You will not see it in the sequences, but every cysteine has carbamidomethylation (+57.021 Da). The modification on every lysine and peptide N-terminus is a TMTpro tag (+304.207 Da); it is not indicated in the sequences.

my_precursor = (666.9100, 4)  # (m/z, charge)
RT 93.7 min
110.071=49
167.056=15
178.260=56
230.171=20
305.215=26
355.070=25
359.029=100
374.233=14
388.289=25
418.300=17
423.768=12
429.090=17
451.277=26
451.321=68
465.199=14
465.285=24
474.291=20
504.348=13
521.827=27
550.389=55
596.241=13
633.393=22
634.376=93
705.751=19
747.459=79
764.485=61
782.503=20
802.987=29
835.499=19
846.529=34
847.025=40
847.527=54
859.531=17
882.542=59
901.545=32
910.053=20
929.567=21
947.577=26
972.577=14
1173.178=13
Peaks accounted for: 451.321 is y(1) +K, 550.389 is y(2) +V, 764.485 is y(4) +VD, 901.545 is y(5) +H, 451.277 is y(5) 2+, 972.577 is y(6) +A, 802.987 is y(9) 2+ +AKE, 859.531 is y(10) 2+ +L, 910.053 is y(11) 2+ +T, 418.300 is b(1) +L, 634.376 is b(3) +SE, 747.459 is b(4) +I, 846.529 is b(5) +V, 947.577 is b(6) +T, 782.503 is b(9) 2+ +LAK, 847.025 is b(10) 2+ +E, 882.542 is b(11) 2+ +A, 705.751 is b(14) 3+ +HVD, 374.233 is y(4)-NH3 2+, 929.567 is b(6)-H2O, 504.348 is int(AK), 633.393 is int(AKE), 110.071 is H immonium, 305.215 is cleaved tag, 847.527 is b(10) 2+ isotope
Suggested sequence: LSEIVTLAKEAHVDVK - 99%
Formula: C102[13C]21H209N23[15N]6O34
Monoisotopic mass: 2663.6043 Da
Error: +2.5 ppm
Explained intensity: 69%
Bonds covered: 12 of 15
Protein: Succinate--CoA ligase [ADP-forming] subunit beta, mitochondrial (Sucla2, Q9Z2I9)
Residues: 443-458
Protein's organism: Mus musculus
Observed mass: 2663.611 Da

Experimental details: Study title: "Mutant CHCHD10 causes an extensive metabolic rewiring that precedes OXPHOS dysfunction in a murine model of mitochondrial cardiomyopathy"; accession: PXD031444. organism=Mus musculus. Experimental condition: material: heart. The proteins underwent trypsin digestion. Instrument: Orbitrap Fusion Lumos; fragmentation: HCD.